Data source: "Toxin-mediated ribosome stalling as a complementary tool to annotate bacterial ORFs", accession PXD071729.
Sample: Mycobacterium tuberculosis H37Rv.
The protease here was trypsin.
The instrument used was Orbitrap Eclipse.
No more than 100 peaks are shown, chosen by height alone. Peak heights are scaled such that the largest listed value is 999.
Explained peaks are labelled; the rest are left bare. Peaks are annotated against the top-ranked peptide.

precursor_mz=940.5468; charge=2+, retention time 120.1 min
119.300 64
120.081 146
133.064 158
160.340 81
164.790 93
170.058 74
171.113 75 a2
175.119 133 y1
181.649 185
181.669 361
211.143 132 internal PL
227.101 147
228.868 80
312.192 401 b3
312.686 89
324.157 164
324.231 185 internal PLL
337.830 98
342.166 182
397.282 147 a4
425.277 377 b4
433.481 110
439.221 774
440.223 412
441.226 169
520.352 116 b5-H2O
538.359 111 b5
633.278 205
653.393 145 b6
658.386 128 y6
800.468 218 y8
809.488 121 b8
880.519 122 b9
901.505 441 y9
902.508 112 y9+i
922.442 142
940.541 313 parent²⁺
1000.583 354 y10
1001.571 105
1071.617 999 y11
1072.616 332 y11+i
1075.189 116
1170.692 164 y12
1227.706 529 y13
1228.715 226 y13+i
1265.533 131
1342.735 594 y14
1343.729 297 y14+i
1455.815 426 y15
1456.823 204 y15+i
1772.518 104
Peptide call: TPLLLDGVAVTAAALVAER (prob. 99%)
Chemical formula: C84H146N22O26
Theoretical neutral mass: 1879.0779 Da
Intensity explained: 64%
Protein match: Nicotinate-nucleotide--dimethylbenzimidazole phosphoribosyltransferase (cobT, P9WP85)
Location: 255-273
Taxon: Mycobacterium tuberculosis
Neutral mass: 1879.079 Da
Stretches of unproven order: T1-L3, A14-E18